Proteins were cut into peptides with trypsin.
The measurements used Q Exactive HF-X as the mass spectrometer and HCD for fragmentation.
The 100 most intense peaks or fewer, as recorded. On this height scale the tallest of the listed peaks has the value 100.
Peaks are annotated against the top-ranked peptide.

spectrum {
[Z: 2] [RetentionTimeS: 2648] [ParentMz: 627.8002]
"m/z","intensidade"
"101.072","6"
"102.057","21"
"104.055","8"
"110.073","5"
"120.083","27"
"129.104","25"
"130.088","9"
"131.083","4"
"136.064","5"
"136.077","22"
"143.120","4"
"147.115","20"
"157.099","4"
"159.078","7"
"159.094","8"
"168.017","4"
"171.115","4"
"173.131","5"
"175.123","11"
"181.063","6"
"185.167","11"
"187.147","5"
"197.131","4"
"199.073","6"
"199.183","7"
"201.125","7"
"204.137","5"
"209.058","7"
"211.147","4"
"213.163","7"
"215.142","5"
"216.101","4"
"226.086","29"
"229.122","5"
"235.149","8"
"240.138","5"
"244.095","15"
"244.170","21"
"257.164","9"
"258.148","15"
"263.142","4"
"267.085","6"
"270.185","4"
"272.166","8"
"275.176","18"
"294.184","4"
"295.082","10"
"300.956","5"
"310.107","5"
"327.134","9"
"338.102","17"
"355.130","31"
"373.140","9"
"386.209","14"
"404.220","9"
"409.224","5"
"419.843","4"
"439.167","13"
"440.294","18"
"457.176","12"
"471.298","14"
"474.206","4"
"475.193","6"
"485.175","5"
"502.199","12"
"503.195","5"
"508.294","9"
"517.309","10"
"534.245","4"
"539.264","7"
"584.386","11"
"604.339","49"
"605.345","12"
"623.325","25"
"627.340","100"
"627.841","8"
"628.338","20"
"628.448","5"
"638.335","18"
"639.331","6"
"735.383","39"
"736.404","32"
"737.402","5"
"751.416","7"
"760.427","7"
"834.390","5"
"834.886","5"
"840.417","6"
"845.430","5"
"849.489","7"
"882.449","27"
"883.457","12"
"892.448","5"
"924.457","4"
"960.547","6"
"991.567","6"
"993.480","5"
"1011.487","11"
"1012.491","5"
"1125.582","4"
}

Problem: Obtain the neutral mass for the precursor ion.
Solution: The m/z less the proton mass (1.00728), all multiplied by 2, is 1253.586 Da.

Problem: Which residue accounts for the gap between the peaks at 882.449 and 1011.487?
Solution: Peak-to-peak difference 129.038; matches glutamate (E), residue mass 129.043.

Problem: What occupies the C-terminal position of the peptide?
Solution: Lysine, i.e. K.

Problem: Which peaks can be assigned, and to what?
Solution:
mz,ion
147.115,y1 +K
275.176,y2 +Q
404.220,y3 +E
517.309,y4 +L
604.339,y5 +S
735.383,y6 +M
882.449,y7 +F
1011.487,y8 +E
244.095,b2 +EN
373.140,b3 +E
129.104,y1-H2O
130.088,y1-NH3
257.164,y2-H2O
258.148,y2-NH3
386.209,y3-H2O
993.480,y8-H2O
226.086,b2-H2O
355.130,b3-H2O
502.199,b4-H2O
102.057,a1
216.101,a2
101.072,imm Q
104.055,imm M
120.083,imm F
605.345,y5 M+1
883.457,y7 M+1
1012.491,y8 M+1

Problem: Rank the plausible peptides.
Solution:
#1 ENEFMSLEQK, probability 0.90

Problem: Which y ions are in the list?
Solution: y1, y2, y3, y4, y5, y6, y7 and y8.

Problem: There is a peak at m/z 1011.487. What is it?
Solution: The annotation at m/z 1011.487 is y8, which stands for the last 8 residues (EFMSLEQK), charge 1+.